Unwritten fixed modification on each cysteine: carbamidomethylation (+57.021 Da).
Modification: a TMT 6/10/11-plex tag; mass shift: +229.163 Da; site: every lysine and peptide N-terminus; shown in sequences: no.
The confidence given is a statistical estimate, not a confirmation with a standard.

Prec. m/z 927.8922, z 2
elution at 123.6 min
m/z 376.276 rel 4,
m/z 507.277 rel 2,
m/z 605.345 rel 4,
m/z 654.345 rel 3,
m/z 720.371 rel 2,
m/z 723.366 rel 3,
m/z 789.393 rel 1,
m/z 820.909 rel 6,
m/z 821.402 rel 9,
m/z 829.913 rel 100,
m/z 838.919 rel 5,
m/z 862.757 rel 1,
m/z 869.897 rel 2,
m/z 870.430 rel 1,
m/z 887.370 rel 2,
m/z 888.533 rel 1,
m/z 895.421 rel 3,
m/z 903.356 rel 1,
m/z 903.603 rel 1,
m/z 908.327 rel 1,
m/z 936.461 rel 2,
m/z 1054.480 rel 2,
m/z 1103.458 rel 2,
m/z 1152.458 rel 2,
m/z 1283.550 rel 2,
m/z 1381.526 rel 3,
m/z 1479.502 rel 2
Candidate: NYFS(ph)FS(ph)DNDK 99%
Modified residues: phosphorylation on S4 and phosphorylation on S6 | Cleavages seen: 6 of 9 | Protein: Chloroquine resistance marker protein (PF3D7_1343800, C0H5G6) | Position in protein: 681-690
Peak assignments:
| m/z | ion |
|---|---|
| 376.28 | y1 |
| 507.28 | b2 |
| 605.35 | y3 |
| 654.35 | b3 |
| 720.37 | y4 |
| 723.37 | b4-98 |
| 789.39 | y5-98 |
| 870.43 | b5-98 |
| 887.37 | y5 |
| 936.46 | y6-98 |
| 1103.46 | y7-98 |
| 1152.46 | b7-98 |
| 1381.53 | b9-98 |
| 1479.50 | b9 |

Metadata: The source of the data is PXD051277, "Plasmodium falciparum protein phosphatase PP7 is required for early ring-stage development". Origin (species): Plasmodium falciparum 3D7. Recorded for this sample: strain: 3D7 DiCre PP7-HA:loxP; material: schizonts (saponin-lysed parasite pellet); medium: RPMI 1640 with Albumax II in human erythrocytes; extract: SMOAC phosphopeptide enrichment, basic reversed-phase fractionation; tmt channels: vehicle (DMSO) vs rapamycin-induced PP7 disruption, 5 each; fraction: fraction 4. Protein digestion was performed with trypsin. The spectra come from Orbitrap Eclipse, and fragmentation was by CID.